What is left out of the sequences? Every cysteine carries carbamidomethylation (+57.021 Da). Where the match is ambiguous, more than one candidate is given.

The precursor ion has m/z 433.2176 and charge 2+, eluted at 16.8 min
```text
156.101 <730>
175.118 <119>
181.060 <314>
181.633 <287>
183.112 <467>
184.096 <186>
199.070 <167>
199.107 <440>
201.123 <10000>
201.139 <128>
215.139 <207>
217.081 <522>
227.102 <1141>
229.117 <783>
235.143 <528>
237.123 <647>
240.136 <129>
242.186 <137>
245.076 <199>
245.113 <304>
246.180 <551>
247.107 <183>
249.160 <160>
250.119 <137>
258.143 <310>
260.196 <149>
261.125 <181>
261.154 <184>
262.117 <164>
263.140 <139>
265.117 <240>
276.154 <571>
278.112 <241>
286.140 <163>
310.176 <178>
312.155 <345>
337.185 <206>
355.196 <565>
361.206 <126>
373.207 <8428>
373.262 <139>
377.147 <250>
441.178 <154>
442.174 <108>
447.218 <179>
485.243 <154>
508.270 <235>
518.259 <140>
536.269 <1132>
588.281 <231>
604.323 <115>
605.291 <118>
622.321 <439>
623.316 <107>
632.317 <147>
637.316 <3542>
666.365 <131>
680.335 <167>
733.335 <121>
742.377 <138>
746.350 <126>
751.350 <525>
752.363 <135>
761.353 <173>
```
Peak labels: [(276.15, "y2"), (373.21, "y3"), (536.27, "y4"), (637.32, "y5"), (229.12, "b2"), (258.14, "y2-H2O"), (355.20, "y3-H2O"), (518.26, "y4-H2O"), (312.16, "b3-H2O"), (201.12, "a2"), (199.11, "int. PE-CO"), (215.14, "int. IT"), (227.10, "int. PE"), (237.12, "int. TY-CO"), (247.11, "int. TY-H2O"), (261.13, "int. YP"), (265.12, "int. TY")]
Best candidate: DITYPEK
Estimated confidence: highly likely, 85%
Other possibilities: n/a
Theoretical neutral mass: 864.4229 Da
Mass error: -2.6 ppm
Explained intensity: 73%
Backbone bonds with an ion: 4 of 6
Neutral mass: 864.421 Da
Order not shown by the fragments: D1-I2, E6-K7

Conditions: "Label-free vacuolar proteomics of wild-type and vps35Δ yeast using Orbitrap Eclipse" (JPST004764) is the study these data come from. Derived from Saccharomyces cerevisiae. Sample conditions: strain: BY4741; material: isolated vacuoles; genotype: wild type; time: stationary phase. Proteolysis: trypsin. Acquisition details: instrument Orbitrap Eclipse, fragmentation HCD.